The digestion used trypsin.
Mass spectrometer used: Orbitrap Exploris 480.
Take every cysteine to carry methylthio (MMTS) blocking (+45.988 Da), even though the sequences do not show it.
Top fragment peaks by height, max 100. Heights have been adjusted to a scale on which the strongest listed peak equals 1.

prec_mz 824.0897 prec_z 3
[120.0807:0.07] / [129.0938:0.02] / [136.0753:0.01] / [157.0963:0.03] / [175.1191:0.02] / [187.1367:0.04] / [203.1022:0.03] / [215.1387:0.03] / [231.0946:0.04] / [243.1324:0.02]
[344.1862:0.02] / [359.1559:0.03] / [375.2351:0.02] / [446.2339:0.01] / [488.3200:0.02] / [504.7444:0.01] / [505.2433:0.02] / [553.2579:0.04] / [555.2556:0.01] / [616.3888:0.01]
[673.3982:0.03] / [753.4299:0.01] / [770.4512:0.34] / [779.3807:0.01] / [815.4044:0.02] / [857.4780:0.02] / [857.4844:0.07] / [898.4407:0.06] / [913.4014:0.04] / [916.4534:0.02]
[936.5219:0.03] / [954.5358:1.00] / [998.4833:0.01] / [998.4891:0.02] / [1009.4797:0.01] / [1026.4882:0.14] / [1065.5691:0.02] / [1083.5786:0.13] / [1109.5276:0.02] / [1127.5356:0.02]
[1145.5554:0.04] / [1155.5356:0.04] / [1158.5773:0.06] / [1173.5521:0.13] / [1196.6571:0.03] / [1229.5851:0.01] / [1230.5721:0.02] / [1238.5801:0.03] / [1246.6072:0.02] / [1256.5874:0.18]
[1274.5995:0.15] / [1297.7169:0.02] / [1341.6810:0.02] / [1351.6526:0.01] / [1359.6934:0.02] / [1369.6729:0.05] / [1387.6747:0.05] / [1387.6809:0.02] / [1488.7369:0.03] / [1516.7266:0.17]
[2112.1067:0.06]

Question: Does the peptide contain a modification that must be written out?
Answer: No.

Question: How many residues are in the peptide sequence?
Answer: Number of residues: 22.

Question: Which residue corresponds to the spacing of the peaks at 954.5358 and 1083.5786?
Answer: The spacing comes out at 129.0428. That corresponds to glutamate (E), residue mass 129.0426.

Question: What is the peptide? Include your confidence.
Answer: TEQPGRDELFTLEPSPGQLSIR (prob. 0.99)

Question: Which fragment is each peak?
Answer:
120.0807	immonium F
175.1191	y1
203.1022	a2
215.1387	int TL
231.0946	b2
243.1324	int EL
359.1559	b3
375.2351	y3
488.3200	y4
504.7444	b9-H2O^2
505.2433	b9-H2O^2 iso1
555.2556	int PGRDE
673.3982	y6
753.4299	y7-NH3
770.4512	y7
857.4844	y8
913.4014	b8
936.5219	y9-H2O
954.5358	y9
998.4891	a9
1026.4882	b9
1065.5691	y10-H2O
1083.5786	y10
1145.5554	a10
1155.5356	b10-H2O
1173.5521	b10
1196.6571	y11
1246.6072	a11
1256.5874	b11-H2O
1274.5995	b11
1297.7169	y12
1359.6934	a12
1369.6729	b12-H2O
1387.6809	b12
1488.7369	a13
1516.7266	b13
2112.1067	y19

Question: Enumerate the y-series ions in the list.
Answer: y1, y3, y4, y6, y7, y8, y9, y10, y11, y12 and y19.